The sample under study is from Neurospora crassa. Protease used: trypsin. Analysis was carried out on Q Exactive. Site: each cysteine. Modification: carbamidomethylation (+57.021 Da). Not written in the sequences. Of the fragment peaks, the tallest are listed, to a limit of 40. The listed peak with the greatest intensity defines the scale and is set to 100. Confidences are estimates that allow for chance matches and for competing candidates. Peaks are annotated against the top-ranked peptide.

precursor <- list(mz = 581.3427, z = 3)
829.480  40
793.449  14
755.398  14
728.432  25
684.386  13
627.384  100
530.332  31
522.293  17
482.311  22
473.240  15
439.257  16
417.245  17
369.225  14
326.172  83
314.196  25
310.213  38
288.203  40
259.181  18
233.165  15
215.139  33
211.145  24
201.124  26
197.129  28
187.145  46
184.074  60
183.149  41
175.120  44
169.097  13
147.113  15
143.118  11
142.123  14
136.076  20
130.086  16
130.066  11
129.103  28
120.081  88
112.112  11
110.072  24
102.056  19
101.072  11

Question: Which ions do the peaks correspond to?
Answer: 175.120: y_1, 288.203: y_2, 417.245: y_3, 530.332: y_4, 627.384: y_5, 314.196: y_5++, 728.432: y_6, 829.480: y_7, 215.139: b_2, 197.129: b_2-H2O, 310.213: b_3-H2O, 187.145: a_2, 183.149: internal PL-CO, 211.145: internal PL, 326.172: internal PLD, 439.257: internal PLDI, 473.240: internal FPLD, 102.056: imm. E, 120.081: imm. F

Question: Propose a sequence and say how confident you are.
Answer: LTLFPLDITTPLELR (99%)